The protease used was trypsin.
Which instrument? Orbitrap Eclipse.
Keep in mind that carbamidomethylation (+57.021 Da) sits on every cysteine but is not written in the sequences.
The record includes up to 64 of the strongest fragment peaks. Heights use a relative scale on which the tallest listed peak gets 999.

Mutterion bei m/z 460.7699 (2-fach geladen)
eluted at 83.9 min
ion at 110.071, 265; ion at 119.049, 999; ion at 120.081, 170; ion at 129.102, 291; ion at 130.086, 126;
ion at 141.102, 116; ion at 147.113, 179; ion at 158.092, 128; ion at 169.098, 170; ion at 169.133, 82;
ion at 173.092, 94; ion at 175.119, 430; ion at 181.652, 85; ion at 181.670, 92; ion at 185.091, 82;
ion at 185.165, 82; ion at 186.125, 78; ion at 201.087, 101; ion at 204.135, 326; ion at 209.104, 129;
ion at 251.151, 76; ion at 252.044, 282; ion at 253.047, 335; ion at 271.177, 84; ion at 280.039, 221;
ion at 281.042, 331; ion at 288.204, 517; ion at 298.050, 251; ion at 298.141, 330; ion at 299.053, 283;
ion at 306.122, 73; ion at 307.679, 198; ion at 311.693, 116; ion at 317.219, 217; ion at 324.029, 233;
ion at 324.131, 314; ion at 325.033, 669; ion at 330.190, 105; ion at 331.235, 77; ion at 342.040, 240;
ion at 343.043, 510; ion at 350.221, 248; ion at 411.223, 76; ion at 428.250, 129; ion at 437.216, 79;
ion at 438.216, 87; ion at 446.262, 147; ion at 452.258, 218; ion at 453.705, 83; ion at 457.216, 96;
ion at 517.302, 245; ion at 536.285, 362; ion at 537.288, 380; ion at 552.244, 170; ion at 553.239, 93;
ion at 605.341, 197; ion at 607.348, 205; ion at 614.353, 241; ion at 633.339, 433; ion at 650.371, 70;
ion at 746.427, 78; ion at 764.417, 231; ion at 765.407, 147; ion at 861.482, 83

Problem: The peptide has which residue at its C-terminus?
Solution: Arginine, R.

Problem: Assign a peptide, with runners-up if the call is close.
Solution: RYLAELR [highly likely]

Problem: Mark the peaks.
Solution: 158.09 y1-NH3, 175.12 y1, 271.18 y2-NH3, 288.20 y2, 452.26 parent-NH3++, 605.34 a5, 633.34 b5, 746.43 b6, 764.42 y6
Likely co-fragmented peptide: VIHADIDPAEIGK, 3+, precursor 459.92. Ions: 147.11 y1, 204.14 y2, 317.22 y3, 350.22 b3, 446.26 y4, 517.30 y5, 536.29 b5, 614.35 y6